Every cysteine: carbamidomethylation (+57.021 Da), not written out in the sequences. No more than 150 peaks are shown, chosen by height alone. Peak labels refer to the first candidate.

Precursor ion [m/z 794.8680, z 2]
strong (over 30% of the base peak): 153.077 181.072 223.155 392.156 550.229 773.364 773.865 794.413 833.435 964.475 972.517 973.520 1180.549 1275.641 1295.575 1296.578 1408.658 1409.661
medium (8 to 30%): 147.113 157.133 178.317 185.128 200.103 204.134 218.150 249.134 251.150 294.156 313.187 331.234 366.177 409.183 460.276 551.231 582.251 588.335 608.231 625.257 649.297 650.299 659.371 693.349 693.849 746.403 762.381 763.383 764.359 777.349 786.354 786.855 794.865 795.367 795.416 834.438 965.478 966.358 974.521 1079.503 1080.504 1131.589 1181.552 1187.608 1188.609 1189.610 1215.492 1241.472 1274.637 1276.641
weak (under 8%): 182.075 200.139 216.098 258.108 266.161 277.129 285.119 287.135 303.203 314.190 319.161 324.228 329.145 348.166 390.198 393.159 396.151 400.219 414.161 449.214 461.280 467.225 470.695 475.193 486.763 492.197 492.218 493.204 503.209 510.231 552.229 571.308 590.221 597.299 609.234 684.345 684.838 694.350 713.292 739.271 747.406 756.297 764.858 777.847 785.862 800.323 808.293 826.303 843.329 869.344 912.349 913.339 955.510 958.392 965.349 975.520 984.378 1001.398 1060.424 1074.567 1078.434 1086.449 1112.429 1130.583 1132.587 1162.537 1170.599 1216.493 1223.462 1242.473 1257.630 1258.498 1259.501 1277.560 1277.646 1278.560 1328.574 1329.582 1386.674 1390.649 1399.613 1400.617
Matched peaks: 147.113 = y1, 153.077 = a1, 157.133 = int(IA-CO), 181.072 = b1, 182.075 = b1 isotope, 185.128 = int(IA), 200.103 = int(AQ), 200.139 = y2-H2O, 218.150 = y2, 258.108 = int(QE), 266.161 = a2, 287.135 = int(SAQ), 294.156 = b2, 329.145 = int(AQE), 331.234 = y3, 409.183 = b3, 460.276 = y4, 461.280 = y4 isotope, 492.197 = b9-H2O++, 492.218 = b4-H2O, 510.231 = b4, 571.308 = y5-NH3, 588.335 = y5, 625.257 = b5, 659.371 = y6, 746.403 = y7, 747.406 = y7 isotope, 756.297 = b6, 785.862 = precursor-H2O++, 786.354 = precursor-NH3++, 786.855 = precursor-NH3++ isotope, 794.865 = precursor++, 795.367 = precursor++ isotope, 833.435 = y8, 834.438 = y8 isotope, 843.329 = b7, 912.349 = b8-H2O, 964.475 = y9, 965.478 = y9 isotope, 1001.398 = b9, 1079.503 = y10, 1080.504 = y10 isotope, 1112.429 = b10-NH3, 1162.537 = y11-H2O, 1180.549 = y11, 1181.552 = y11 isotope, 1241.472 = b11-NH3, 1242.473 = b11-NH3 isotope, 1258.498 = b11, 1259.501 = b11 isotope, 1277.560 = y12-H2O, 1278.560 = y12-H2O isotope, 1295.575 = y12, 1296.578 = y12 isotope, 1390.649 = y13-H2O, 1408.658 = y13, 1409.661 = y13 isotope
Peptide candidates: {"[Carbamyl]-HIDTDMSSAQEIAK": "55%", "[Carbamyl]-HIDTDMSSAQELAK": "30%"}
Mass alone cannot separate the I and L versions.

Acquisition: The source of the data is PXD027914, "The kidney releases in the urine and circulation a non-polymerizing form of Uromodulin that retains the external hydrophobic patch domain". The sample: organism: Homo sapiens; method: Orbitrap Fusion Lumos, trypsin digest, EThcD. enzyme=trypsin. Spectra were acquired by HCD fragmentation.